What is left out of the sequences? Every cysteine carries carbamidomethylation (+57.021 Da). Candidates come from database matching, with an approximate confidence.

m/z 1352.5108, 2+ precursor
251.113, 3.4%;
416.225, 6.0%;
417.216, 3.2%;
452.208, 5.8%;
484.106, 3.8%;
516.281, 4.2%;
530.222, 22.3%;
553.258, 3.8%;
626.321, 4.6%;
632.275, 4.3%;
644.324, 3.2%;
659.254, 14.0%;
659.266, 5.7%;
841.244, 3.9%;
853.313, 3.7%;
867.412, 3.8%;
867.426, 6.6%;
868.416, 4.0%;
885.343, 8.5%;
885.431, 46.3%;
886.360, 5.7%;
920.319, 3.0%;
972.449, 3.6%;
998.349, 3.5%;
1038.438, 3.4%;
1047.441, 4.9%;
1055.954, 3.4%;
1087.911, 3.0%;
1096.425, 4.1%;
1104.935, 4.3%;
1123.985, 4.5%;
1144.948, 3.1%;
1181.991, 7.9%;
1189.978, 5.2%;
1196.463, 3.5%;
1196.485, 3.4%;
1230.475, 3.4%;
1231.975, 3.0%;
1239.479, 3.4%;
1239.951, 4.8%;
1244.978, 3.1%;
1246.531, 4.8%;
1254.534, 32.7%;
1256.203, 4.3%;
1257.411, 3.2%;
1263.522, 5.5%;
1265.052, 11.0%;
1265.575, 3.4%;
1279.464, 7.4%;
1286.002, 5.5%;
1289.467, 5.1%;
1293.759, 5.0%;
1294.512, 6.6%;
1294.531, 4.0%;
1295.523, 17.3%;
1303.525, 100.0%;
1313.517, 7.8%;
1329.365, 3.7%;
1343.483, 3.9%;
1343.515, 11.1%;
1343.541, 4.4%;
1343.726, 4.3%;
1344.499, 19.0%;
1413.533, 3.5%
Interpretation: REEDEPEERS[+79.9663]GDET[+79.9663]PGSEVPGDK (85%)
Modified residues: phosphorylation on S10 and phosphorylation on T14 | Formula: C101H160N30O53P2 | Calculated mass: 2703.0222 Da | Cleavages seen: 5 of 22 | Protein match: Heterogeneous nuclear ribonucleoprotein U-like protein 2 (HNRNPUL2, Q1KMD3) | Location: 152-174 | Neutral mass: 2703.007 Da
Peaks accounted for: 644.324 (y6); 885.431 (y9); 1087.911 (y19^2); 530.222 (b4); 659.266 (b5); 1279.464 (b22^2); 867.426 (y9-18); 1230.475 (b22-98^2); 1303.525 (precursor-98^2); 1343.515 (precursor-18^2)

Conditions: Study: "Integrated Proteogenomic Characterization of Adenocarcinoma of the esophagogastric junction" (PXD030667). Sample: Homo sapiens. Enzymatic digestion was performed using trypsin. Instrument: autoflex.